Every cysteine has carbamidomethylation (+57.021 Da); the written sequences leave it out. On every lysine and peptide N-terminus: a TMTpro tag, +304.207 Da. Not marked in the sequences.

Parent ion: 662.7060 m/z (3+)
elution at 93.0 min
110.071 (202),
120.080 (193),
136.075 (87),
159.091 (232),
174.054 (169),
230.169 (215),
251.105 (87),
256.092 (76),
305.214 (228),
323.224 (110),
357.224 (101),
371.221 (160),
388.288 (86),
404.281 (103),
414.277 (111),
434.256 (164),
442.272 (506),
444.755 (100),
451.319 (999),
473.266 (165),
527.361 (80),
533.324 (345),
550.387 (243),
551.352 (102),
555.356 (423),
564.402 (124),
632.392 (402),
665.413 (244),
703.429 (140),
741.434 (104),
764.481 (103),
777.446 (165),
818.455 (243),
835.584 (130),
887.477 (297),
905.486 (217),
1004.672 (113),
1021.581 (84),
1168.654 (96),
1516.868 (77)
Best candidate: EVVADSVW(diox)VDVK
ID confidence: 90%
Modified residues: dioxidation on W8 | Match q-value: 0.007 | Measured neutral mass: 1985.096 Da | Order not fixed by the main ion series: V7-W8
Ions assigned:
immonium W: 159.091
intact tag: 305.214
b1: 434.256
y1: 451.319
b2: 533.324
y2: 550.387
b3: 632.392
y3: 665.413
b4: 703.429
y4: 764.481
b5: 818.455
b6-H2O: 887.477
b6: 905.486
y7: 1168.654

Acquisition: organism=Mus musculus. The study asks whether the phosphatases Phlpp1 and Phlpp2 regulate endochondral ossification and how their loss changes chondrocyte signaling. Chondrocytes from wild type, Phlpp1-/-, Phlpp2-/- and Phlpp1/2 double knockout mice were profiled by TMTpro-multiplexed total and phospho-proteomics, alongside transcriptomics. The sample: material: chondrocytes; extract: total protein (unenriched); fraction: 10. The protease used was trypsin. Run on Orbitrap Fusion Lumos.